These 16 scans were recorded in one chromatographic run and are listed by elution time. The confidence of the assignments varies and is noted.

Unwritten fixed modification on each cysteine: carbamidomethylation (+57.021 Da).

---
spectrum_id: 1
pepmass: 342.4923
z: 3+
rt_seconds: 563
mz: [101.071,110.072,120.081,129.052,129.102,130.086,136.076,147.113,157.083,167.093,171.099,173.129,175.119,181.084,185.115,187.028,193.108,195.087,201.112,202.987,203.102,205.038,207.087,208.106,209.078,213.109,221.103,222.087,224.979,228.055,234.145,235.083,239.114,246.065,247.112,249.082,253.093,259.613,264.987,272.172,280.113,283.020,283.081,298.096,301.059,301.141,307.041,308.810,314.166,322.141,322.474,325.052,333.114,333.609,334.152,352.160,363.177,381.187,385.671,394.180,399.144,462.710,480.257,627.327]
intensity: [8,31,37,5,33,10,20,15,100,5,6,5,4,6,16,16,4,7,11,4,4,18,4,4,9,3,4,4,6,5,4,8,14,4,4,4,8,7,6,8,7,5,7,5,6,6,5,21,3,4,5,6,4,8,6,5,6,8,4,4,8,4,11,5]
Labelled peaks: 110.072 (imm. H), 120.081 (imm. F), 129.102 (y1-H2O), 130.086 (y1-NH3), 147.113 (y1), 221.103 (b2-H2O), 239.114 (b2), 308.810 (y7+++), 314.166 (y5++), 334.152 (VD[-18.0106]H internal), 363.177 (y3-H2O), 381.187 (y3), 385.671 (y6-NH3++), 394.180 (y6++), 399.144 (b3), 462.710 (y7++), 480.257 (y4), 627.327 (y5)
Rank 1: THCFVD[-18.0106]HK, probability 0.90
Measured neutral mass: 1024.455 Da

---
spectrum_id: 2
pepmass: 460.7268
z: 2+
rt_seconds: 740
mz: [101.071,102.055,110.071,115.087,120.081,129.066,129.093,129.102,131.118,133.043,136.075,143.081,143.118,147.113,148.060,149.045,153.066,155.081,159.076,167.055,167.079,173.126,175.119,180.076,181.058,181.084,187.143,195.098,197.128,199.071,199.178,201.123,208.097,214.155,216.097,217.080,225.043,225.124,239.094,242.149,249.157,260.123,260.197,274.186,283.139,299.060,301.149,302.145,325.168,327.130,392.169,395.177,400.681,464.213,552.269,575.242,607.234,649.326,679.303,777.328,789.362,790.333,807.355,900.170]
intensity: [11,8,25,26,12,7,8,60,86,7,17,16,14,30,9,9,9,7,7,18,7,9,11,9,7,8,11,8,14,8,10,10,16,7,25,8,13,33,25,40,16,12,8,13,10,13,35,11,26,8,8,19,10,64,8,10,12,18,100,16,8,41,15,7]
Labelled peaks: 101.071 (imm. Q), 129.102 (y1-H2O), 136.075 (imm. Y), 147.113 (y1), 214.155 (a2), 225.124 (b2-NH3), 242.149 (b2), 283.139 (y3-H2O), 301.149 (y3), 395.177 (y7-H2O++), 464.213 (y4), 575.242 (y5-NH3), 679.303 (y6), 790.333 (y7-NH3), 807.355 (y7)
Rank 1: LQSQYN[-17.0265]GK, probability 0.75
Measured neutral mass: 919.439 Da

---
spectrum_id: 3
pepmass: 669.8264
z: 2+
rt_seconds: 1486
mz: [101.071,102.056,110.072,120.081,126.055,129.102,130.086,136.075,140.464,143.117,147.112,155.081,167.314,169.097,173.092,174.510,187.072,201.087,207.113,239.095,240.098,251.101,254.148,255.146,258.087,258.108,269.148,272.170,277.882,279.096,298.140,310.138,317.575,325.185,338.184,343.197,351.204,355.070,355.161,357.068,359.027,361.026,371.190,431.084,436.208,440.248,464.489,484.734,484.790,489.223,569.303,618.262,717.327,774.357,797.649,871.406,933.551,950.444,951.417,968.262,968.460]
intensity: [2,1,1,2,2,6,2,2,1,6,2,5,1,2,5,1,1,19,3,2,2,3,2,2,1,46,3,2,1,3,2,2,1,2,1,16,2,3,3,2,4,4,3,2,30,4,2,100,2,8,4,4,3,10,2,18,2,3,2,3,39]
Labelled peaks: 102.056 (imm. E), 155.081 (PG internal), 173.092 (a2), 187.072 (EG internal), 201.087 (b2), 240.098 (b3-H2O), 254.148 (PGV internal), 255.146 (y2-NH3), 258.108 (b3), 272.170 (y2), 343.197 (a4), 351.204 (PPGV internal), 371.190 (b4), 436.208 (y8++), 484.734 (y9++), 489.223 (y4), 618.262 (y5), 717.327 (y6), 774.357 (y7), 871.406 (y8), 950.444 (y9-H2O), 968.460 (y9)
Rank 1: AEGLPPGVEGCPR, probability 0.99
Measured neutral mass: 1337.638 Da

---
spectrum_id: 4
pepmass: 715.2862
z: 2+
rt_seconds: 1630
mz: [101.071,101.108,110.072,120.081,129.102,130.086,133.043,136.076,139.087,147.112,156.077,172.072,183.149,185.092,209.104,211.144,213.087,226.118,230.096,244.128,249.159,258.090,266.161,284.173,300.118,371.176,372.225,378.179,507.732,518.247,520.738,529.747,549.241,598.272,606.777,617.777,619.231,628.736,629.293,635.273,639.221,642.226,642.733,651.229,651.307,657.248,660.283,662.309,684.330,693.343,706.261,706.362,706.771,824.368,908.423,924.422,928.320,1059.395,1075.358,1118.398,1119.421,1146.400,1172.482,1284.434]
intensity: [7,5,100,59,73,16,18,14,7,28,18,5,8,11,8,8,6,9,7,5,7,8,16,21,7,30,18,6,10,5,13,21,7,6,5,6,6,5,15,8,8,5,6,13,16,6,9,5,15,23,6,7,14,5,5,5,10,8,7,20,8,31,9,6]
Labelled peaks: 101.108 (imm. K), 110.072 (imm. H), 120.081 (imm. F), 129.102 (y1-H2O), 130.086 (y1-NH3), 133.043 (a1), 147.112 (y1), 183.149 (PL-CO internal), 209.104 (AH internal), 211.144 (PL internal), 230.096 (a2), 258.090 (b2), 266.161 (y2-H2O), 284.173 (y2), 371.176 (b3), 635.273 (y10++), 639.221 (b5), 642.226 (b10++), 642.733 (b10++ iso1), 706.771 (parent-NH3++), 1059.395 (y8), 1075.358 (b8), 1146.400 (b9), 1172.482 (y9)
Rank 1: CPLMDCEFAHK with a sodium ion in place of a proton (+21.982 Da); the site is not settled, probability 0.90
Measured neutral mass: 1428.558 Da

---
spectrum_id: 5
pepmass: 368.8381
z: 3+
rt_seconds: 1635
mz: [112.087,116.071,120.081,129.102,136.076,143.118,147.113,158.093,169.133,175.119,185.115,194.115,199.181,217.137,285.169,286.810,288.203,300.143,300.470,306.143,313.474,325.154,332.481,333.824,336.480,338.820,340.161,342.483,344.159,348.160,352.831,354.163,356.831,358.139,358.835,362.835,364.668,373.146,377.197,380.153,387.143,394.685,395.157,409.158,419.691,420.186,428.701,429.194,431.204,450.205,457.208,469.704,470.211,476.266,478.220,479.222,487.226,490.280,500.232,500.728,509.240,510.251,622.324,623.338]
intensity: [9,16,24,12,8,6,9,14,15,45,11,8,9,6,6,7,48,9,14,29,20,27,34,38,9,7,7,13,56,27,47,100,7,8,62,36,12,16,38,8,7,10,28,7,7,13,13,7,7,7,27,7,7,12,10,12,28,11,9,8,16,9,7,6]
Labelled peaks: 112.087 (imm. R-NH3), 136.076 (imm. Y), 158.093 (y1-NH3), 175.119 (y1), 288.203 (y2), 306.143 (y7+++), 362.835 (parent-H2O+++), 394.685 (y6++), 450.205 (y7-NH3++), 500.232 (y8-H2O++), 500.728 (y8-NH3++), 509.240 (y8++)
Rank 1: STQYLGELR with a calcium ion in place of two protons (+37.947 Da); the site is not settled, probability 0.90
Measured neutral mass: 1103.492 Da

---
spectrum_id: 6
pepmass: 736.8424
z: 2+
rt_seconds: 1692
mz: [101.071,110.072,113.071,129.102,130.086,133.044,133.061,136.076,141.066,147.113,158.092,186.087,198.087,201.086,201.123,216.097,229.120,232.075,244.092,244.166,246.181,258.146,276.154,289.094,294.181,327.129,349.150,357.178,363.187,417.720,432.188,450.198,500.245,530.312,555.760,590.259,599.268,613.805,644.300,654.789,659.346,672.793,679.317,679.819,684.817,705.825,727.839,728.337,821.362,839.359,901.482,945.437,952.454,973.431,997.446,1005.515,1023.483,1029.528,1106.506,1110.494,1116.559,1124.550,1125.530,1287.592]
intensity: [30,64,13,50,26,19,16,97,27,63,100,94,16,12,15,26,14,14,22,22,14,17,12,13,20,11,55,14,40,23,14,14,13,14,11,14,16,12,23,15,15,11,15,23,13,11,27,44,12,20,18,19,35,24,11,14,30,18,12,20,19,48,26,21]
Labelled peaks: none
Rank 1: no confident match
Measured neutral mass: 1471.670 Da

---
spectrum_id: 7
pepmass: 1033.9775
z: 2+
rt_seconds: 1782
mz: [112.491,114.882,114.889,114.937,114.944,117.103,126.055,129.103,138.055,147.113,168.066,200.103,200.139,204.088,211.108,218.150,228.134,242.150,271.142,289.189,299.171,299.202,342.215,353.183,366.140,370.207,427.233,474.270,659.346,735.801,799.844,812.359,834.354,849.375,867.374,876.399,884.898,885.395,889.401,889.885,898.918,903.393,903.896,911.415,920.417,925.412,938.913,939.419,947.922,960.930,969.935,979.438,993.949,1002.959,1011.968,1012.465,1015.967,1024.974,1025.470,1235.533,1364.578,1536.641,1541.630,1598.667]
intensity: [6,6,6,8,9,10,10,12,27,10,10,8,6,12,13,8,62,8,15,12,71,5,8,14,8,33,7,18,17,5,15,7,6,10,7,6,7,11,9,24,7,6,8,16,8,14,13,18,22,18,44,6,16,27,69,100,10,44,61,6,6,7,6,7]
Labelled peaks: 129.103 (y1-H2O), 147.113 (y1), 200.103 (QA internal), 200.139 (a2), 211.108 (b2-NH3), 218.150 (y2), 228.134 (b2), 242.150 (AAV internal), 271.142 (QAA internal), 289.189 (y3), 299.171 (b3), 342.215 (a4), 353.183 (b4-NH3), 370.207 (b4), 474.270 (y5), 659.346 (y7), 799.844 (y16++), 849.375 (y17++), 884.898 (y18++), 885.395 (y18++ iso1), 911.415 (y19-H2O++), 920.417 (y19++), 1024.974 (parent-H2O++), 1025.470 (parent-NH3++), 1598.667 (y16)
Rank 1: VQAAVGPMTESLGEGQGQAAK and a calcium ion in place of two protons (+37.947 Da), position not fixed by the fragments, probability 0.90
Measured neutral mass: 2065.940 Da

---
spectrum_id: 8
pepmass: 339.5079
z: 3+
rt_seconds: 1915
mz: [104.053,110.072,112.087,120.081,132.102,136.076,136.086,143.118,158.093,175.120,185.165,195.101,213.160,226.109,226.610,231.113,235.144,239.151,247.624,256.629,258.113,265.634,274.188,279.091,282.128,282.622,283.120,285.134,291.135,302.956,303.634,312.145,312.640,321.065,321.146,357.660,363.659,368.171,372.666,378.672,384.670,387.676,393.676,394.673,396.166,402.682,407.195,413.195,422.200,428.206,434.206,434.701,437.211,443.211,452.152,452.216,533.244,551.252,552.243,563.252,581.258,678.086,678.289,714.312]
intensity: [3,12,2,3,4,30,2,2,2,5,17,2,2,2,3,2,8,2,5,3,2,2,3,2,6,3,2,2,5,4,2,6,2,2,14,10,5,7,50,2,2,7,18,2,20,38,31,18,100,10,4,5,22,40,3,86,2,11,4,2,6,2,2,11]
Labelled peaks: 112.087 (imm. R-NH3), 136.076 (imm. Y), 158.093 (y1-NH3), 175.120 (y1), 185.165 (a2), 213.160 (b2), 274.188 (y2), 312.145 (y5-H2O++), 312.640 (y5-NH3++), 321.146 (y5++), 393.676 (y6-H2O++), 402.682 (y6++), 443.211 (y7-H2O++), 452.216 (y7++)
Rank 1: LVYEISVR plus a calcium ion in place of two protons (+37.947 Da), site not determined, probability 0.85
Measured neutral mass: 1015.502 Da

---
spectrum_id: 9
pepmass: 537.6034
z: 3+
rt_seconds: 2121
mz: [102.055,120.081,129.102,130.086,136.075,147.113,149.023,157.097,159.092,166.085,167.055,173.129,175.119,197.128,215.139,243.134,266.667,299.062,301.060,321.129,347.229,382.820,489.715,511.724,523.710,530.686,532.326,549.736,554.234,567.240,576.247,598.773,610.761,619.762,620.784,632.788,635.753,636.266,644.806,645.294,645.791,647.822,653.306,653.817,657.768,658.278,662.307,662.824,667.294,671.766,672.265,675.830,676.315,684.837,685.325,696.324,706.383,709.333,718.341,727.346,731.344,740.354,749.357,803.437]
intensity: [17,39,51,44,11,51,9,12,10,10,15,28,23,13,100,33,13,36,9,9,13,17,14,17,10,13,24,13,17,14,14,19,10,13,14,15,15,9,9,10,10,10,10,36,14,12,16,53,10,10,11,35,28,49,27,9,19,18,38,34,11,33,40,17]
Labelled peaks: none
Rank 1: no confident match
Measured neutral mass: 1609.788 Da

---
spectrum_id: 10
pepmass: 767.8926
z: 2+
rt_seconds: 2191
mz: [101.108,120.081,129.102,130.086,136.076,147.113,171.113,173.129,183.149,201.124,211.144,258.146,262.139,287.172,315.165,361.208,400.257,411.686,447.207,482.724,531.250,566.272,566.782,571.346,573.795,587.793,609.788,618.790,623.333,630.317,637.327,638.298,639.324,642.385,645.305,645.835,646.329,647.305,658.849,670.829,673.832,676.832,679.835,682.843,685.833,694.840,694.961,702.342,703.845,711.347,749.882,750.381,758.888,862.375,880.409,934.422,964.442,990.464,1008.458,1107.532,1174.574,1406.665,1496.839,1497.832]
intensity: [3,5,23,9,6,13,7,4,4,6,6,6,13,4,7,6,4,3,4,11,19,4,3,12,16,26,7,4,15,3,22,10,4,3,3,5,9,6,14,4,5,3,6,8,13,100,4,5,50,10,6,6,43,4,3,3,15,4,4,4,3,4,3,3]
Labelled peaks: 101.108 (imm. K), 129.102 (y1-H2O), 130.086 (y1-NH3), 147.113 (y1), 171.113 (b2), 258.146 (b3), 262.139 (y2), 287.172 (a4), 315.165 (b4), 361.208 (y3), 571.346 (y5), 630.317 (y12-H2O++), 639.324 (y12++), 642.385 (y6), 673.832 (y13-H2O++), 682.843 (y13++), 702.342 (y14-H2O++), 711.347 (y14++), 758.888 (parent-H2O++), 880.409 (y8), 964.442 (b10), 990.464 (y9-H2O), 1008.458 (y9), 1107.532 (y10), 1174.574 (b12)
Rank 1: IGSGLVQEAAPLVDK and a calcium ion in place of two protons (+37.947 Da), position not fixed by the fragments, probability 0.90
Measured neutral mass: 1533.771 Da

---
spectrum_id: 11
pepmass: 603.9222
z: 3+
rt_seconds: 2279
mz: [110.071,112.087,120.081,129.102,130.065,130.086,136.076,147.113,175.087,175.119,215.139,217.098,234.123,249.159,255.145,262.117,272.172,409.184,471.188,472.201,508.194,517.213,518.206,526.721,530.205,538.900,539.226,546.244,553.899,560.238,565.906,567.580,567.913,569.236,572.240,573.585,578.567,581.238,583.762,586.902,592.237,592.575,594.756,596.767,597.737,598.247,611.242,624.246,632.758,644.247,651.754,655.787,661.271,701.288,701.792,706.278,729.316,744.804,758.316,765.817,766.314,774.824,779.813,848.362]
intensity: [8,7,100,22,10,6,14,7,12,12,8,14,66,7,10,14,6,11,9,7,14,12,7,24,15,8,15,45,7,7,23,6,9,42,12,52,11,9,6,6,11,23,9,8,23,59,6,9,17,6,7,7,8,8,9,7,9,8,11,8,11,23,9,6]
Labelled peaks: none
Rank 1: no reliable match
Measured neutral mass: 1808.745 Da

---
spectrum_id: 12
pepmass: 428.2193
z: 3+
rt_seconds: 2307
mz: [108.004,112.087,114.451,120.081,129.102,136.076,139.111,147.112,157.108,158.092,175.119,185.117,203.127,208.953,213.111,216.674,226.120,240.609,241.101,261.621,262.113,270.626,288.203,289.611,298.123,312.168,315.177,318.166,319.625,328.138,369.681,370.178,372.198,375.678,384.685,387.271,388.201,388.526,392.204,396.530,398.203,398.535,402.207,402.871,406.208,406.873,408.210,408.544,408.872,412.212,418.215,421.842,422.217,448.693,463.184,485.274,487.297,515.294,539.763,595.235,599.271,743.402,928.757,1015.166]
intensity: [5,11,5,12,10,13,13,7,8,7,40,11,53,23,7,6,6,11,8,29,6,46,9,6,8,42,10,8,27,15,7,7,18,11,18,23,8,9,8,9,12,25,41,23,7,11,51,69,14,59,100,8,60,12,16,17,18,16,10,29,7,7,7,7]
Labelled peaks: 112.087 (imm. R-NH3), 157.108 (y1-H2O), 158.092 (b3++), 175.119 (y1), 261.621 (y4-H2O++), 262.113 (y4-NH3++), 270.626 (y4++), 288.203 (y2), 315.177 (b3), 319.625 (y5-NH3++), 328.138 (y5++), 375.678 (y6-H2O++), 384.685 (y6++), 387.271 (y3), 402.207 (b4), 422.217 (parent-H2O+++), 448.693 (b8++), 487.297 (a5), 515.294 (b5), 743.402 (b7)
Rank 1: RSASILDDVLR and a calcium ion in place of two protons (+37.947 Da), position not fixed by the fragments, probability 0.90
Measured neutral mass: 1281.636 Da

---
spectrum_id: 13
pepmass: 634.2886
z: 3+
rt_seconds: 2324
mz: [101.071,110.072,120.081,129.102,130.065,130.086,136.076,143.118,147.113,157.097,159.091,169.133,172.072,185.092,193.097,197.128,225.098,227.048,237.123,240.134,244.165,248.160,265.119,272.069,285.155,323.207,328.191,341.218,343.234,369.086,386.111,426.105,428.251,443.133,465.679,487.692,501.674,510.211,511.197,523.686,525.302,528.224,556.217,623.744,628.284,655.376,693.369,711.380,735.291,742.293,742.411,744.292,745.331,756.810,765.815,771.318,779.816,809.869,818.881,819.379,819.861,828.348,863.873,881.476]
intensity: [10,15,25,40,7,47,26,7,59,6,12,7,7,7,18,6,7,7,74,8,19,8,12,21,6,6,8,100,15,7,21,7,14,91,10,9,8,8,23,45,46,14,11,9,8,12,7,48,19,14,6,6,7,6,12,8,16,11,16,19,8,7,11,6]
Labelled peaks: 110.072 (imm. H), 120.081 (imm. F), 129.102 (y1-H2O), 130.086 (y1-NH3), 136.076 (imm. Y), 147.113 (y1), 157.097 (SP-CO internal), 159.091 (imm. W), 169.133 (PV-CO internal), 185.092 (SP internal), 197.128 (PV internal), 225.098 (SH internal), 237.123 (a2), 265.119 (b2), 328.191 (y7++), 343.234 (y3), 428.251 (y9++), 523.686 (b8++), 623.744 (b10++), 628.284 (parent-H2O+++), 655.376 (y7), 735.291 (b13-H2O++), 742.411 (y8), 744.292 (b13++), 745.331 (y14++), 779.816 (b14++), 809.869 (y15-H2O++), 818.881 (y15++), 819.379 (y15++ iso1), 828.348 (b15++)
Rank 1: TYFSHWADLSPGSAPVK plus a calcium ion in place of two protons (+37.947 Da), site not determined, probability 0.90
Measured neutral mass: 1899.844 Da

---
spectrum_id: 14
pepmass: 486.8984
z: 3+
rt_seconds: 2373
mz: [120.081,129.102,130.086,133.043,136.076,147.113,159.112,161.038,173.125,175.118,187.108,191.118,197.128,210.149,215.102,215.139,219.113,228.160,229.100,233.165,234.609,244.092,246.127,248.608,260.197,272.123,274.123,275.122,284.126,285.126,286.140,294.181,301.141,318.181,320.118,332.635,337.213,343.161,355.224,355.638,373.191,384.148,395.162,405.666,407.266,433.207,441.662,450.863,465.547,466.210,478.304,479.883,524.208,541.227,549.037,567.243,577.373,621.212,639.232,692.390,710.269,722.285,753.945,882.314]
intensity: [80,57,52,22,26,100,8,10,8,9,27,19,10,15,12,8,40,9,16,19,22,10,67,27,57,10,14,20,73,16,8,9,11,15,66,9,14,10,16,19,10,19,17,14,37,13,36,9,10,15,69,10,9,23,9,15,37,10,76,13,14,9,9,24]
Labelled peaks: 120.081 (imm. F), 129.102 (y1-H2O), 130.086 (y1-NH3), 133.043 (a1), 147.113 (y1), 187.108 (DV-CO internal), 191.118 (AF-CO internal), 215.102 (DV internal), 219.113 (AF internal), 244.092 (DAG internal), 246.127 (a2), 260.197 (y2), 272.123 (GDV internal), 274.123 (b2), 286.140 (DVA internal), 318.181 (VAF internal), 343.161 (AGDV internal), 373.191 (b3), 407.266 (y3), 433.207 (DVAF internal), 478.304 (y4), 524.208 (b4), 577.373 (y5), 639.232 (b5), 692.390 (y6), 710.269 (b6), 882.314 (b8)
Rank 1: CLVEDAGDVAFIK + a sodium ion in place of a proton (+21.982 Da) (site open), probability 0.90
Measured neutral mass: 1457.673 Da

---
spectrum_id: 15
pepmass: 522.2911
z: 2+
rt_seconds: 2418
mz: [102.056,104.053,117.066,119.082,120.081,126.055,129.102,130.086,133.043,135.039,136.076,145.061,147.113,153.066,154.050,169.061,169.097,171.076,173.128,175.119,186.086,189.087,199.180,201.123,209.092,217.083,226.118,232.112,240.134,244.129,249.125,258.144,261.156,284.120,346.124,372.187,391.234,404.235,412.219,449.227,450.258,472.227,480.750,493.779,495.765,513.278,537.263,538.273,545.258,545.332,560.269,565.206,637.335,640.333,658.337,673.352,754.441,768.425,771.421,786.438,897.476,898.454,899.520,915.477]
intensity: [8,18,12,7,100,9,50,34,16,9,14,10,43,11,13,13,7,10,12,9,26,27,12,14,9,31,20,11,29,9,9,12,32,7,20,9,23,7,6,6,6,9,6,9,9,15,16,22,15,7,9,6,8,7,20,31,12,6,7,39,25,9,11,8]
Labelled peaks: 117.066 (a2), 129.102 (y1-H2O), 130.086 (y1-NH3), 136.076 (imm. Y), 145.061 (b2), 147.113 (y1), 240.134 (b3-H2O), 258.144 (b3), 284.120 (y2), 450.258 (y7++), 493.779 (y8++), 513.278 (parent-H2O++), 560.269 (y4), 673.352 (y5), 768.425 (y6-H2O), 786.438 (y6), 897.476 (b8), 899.520 (y7)
Rank 1: GSLILYLDK with a sodium ion in place of a proton (+21.982 Da) (unlocalised), probability 0.90
Measured neutral mass: 1042.568 Da

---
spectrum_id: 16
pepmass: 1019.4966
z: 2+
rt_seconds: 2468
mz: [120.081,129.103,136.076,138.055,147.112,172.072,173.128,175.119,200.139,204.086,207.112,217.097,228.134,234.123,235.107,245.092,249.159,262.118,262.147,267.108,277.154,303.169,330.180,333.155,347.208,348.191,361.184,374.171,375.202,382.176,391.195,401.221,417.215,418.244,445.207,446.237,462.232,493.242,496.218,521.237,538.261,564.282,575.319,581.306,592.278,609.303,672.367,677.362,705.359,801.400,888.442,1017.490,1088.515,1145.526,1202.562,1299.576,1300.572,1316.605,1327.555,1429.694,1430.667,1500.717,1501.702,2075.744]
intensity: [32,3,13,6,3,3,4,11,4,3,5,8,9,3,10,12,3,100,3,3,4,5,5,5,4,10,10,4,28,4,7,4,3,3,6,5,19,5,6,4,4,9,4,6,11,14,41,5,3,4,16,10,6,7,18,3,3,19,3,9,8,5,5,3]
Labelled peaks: 120.081 (imm. F), 136.076 (imm. Y), 172.072 (NG internal), 175.119 (y1), 200.139 (NI-CO internal), 207.112 (YA-CO internal), 228.134 (NI internal), 234.123 (a2), 235.107 (YA internal), 245.092 (b2-NH3), 249.159 (IY-CO internal), 262.118 (b2), 277.154 (IY internal), 347.208 (a3), 348.191 (IYA internal), 361.184 (y3), 375.202 (b3), 391.195 (NIY internal), 445.207 (y4-NH3), 462.232 (y4), 521.237 (b4-NH3), 538.261 (b4), 575.319 (y5), 581.306 (a5), 592.278 (b5-NH3), 609.303 (b5), 672.367 (y6), 705.359 (b6-NH3), 801.400 (y7), 888.442 (y8), 1017.490 (y9), 1088.515 (y10), 1145.526 (y11), 1202.562 (y12), 1299.576 (y13-NH3), 1300.572 (y13-NH3 iso1), 1316.605 (y13), 1429.694 (y14), 1500.717 (y15)
Rank 1: FNIYAINGGAESEPLTGER, probability 0.75
Measured neutral mass: 2036.979 Da

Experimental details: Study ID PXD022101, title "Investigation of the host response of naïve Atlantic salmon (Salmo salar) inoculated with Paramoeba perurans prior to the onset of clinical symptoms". Derived from Salmo salar. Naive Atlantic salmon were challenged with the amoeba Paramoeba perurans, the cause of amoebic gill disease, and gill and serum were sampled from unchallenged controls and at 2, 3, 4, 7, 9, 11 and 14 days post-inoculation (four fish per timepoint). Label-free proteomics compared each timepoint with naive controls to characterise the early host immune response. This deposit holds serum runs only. Conditions of this sample: material: blood serum. The proteins had been digested by trypsin. Tandem mass spectra were obtained on Q Exactive by means of HCD fragmentation.